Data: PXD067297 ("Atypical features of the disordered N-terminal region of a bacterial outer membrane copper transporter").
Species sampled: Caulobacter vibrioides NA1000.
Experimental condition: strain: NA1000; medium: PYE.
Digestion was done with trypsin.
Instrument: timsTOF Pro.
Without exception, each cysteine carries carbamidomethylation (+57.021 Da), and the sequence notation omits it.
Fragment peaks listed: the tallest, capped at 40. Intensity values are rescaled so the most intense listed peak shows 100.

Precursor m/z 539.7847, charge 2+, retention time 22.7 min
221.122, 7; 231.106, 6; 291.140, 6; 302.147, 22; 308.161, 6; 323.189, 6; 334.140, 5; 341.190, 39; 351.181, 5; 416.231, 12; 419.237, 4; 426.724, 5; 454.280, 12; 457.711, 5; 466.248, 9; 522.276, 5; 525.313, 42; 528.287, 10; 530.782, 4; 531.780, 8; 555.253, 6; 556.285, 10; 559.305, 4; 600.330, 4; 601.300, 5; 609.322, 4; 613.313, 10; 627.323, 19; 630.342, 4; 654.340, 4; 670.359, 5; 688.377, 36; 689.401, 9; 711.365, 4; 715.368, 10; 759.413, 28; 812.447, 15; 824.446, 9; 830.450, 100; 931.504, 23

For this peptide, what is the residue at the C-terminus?
Lysine, i.e. K.

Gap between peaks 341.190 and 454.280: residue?
The interval measures 113.090 and matches leucine or isoleucine (L/I), residue mass 113.084.

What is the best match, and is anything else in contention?
FTAAYALHGK (very high, 99%)

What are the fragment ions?
302.15: b3-18; 341.19: y3; 454.28: y4; 466.25: y9^2+; 525.31: y5; 530.78: prec-18^2+; 688.38: y6; 759.41: y7; 830.45: y8; 931.50: y9

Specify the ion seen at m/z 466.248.
The m/z 466.248 peak is y9^2+, meaning the last 9 residues (TAAYALHGK), charge 2+.